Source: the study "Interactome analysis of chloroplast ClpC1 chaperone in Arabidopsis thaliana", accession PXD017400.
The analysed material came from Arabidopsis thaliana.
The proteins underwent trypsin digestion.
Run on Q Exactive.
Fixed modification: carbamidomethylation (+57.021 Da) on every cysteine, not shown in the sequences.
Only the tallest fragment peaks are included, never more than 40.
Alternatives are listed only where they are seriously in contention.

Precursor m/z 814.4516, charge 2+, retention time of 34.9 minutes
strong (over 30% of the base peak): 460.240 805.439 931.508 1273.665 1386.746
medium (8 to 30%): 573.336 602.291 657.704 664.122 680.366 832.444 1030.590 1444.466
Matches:
1. QLIDQVVSTALPESK (0.90)
Modifications: none
Elemental formula: C71H122N18O25
Monoisotopic mass: 1626.8829 Da
Precursor error: +3.6 ppm
Bond coverage: 6 of 14
Order not shown by the fragments: Q1-L2, D4-Q5, S8-L11, P12-K15
Fragment annotation: 460.240 = y4, 680.366 = b6-17, 805.439 = prec-18^2, 832.444 = y8, 931.508 = y9, 1030.590 = y10, 1273.665 = y12, 1386.746 = y13